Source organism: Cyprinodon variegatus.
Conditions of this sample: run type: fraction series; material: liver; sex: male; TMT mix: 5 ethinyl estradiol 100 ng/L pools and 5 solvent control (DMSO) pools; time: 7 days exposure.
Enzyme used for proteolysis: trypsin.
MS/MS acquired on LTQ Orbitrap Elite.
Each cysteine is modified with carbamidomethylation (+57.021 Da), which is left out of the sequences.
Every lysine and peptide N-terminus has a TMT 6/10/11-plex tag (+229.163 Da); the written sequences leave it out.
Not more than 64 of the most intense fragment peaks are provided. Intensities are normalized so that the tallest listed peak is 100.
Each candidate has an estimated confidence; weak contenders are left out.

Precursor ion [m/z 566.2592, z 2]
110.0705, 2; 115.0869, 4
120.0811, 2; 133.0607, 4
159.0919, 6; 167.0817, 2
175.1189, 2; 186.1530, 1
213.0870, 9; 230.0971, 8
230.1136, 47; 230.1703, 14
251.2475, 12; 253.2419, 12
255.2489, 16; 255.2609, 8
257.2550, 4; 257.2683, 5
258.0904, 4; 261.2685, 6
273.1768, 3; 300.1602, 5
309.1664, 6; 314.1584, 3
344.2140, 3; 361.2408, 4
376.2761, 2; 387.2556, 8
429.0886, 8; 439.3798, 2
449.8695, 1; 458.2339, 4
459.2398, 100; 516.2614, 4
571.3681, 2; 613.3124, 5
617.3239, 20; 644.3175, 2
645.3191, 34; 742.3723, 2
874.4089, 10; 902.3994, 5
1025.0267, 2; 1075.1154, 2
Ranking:
1) GGDWPCPN (near certain, 99%)
Modifications: only the fixed ones | Molecular formula: C46[13C]4H71N12[15N]O15S | Monoisotopic mass: 1130.5018 Da | Precursor error: +1.8 ppm | Cleavages seen: 6 of 7 | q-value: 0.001 | Taxon: Cyprinodon variegatus | Peptide ends: one end was not made by the enzyme
Assigned peaks:
110.0705, 2 [unassigned]; 115.0869, 4 [unassigned]
120.0811, 2 [unassigned]; 133.0607, 4 [y1]
159.0919, 6 [W immonium]; 167.0817, 2 [unassigned]
175.1189, 2 [unassigned]; 186.1530, 1 [unassigned]
213.0870, 9 [y2-NH3]; 230.0971, 8 [int. PC-CO]
230.1136, 47 [y2]; 230.1703, 14 [intact tag]
251.2475, 12 [unassigned]; 253.2419, 12 [unassigned]
255.2489, 16 [unassigned]; 255.2609, 8 [unassigned]
257.2550, 4 [unassigned]; 257.2683, 5 [unassigned]
258.0904, 4 [int. PC]; 261.2685, 6 [unassigned]
273.1768, 3 [unassigned]; 300.1602, 5 [unassigned]
309.1664, 6 [unassigned]; 314.1584, 3 [unassigned]
344.2140, 3 [b2]; 361.2408, 4 [unassigned]
376.2761, 2 [unassigned]; 387.2556, 8 [unassigned]
429.0886, 8 [unassigned]; 439.3798, 2 [unassigned]
449.8695, 1 [unassigned]; 458.2339, 4 [unassigned]
459.2398, 100 [b3]; 516.2614, 4 [unassigned]
571.3681, 2 [unassigned]; 613.3124, 5 [unassigned]
617.3239, 20 [a4]; 644.3175, 2 [unassigned]
645.3191, 34 [b4]; 742.3723, 2 [b5]
874.4089, 10 [a6]; 902.3994, 5 [b6]
1025.0267, 2 [unassigned]; 1075.1154, 2 [unassigned]